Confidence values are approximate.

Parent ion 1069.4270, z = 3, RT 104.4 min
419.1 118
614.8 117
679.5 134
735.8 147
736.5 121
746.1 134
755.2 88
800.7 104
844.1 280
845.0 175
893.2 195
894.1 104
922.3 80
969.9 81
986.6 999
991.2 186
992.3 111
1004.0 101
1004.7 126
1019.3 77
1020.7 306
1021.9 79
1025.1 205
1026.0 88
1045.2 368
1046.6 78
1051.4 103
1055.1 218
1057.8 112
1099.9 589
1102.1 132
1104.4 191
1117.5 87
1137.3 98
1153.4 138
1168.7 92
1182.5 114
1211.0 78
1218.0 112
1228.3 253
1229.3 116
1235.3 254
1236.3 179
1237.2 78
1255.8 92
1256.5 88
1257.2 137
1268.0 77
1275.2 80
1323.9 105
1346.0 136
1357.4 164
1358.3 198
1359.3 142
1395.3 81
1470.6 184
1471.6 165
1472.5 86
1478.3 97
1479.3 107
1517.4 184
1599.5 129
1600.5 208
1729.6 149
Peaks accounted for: y3 = 419.1; y6 = 844.1; y7 = 991.2; y9 = 1235.3; y11 = 1478.3; b8 = 1228.3; b9 = 1357.4; b10 = 1470.6; b11 = 1599.5; b11²⁺ = 800.7; b13²⁺ = 922.3; b14²⁺ = 986.6; y6-H3PO4 = 746.1; y7-H3PO4 = 893.2; y9-H3PO4 = 1137.3; y12-H3PO4²⁺ = 755.2; y16-H2O²⁺ = 1045.2; b18-H2O²⁺ = 1256.5; b16-H2O²⁺ or b16-NH3²⁺ = 1099.9; y6 iso1 = 845.0; y7-H3PO4 iso1 = 894.1; y7 iso1 = 992.3; b8 iso1 = 1229.3; y9 iso1 = 1236.3; b10 iso1 = 1471.6; y11 iso1 = 1479.3
ID: (tmt)-TYEDM(ox)TLEELEENEDEFS(ph)EEDER
ID confidence: high
PTMs: a TMT 6/10/11-plex tag on the N-terminus, oxidation on M5 and phosphorylation on S18
Molecular formula: C126[13C]4H194N28[15N]O61PS
Error: +1.8 ppm
Bonds covered: 10 of 22
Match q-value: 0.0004
Source protein: Phosducin-like protein 3 (Pdcl3, Q8BVF2)
Protein's organism: Mus musculus
Neutral mass: 3205.259 Da
Order not shown by the fragments: T1-E8, D15-E16, S18-E20, D21-R23

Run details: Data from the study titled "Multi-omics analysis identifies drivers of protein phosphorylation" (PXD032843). The origin of the sample is Mus musculus. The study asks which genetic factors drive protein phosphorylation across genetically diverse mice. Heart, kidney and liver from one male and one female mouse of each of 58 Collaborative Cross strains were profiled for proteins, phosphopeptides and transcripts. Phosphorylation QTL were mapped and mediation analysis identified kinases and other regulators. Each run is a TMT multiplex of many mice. Sample details: strain: Collaborative Cross strains (mixed in multiplex); material: liver; treatment: fasted 6 hours; extract: Fe-NTA phosphopeptide enrichment; multiplexed samples: male and female mice of 58 Collaborative Cross strains plus pooled reference. Digestion was done with trypsin. MS2 fragmentation method: CID. Fragment masses are of low resolution, good to about 0.5 m/z.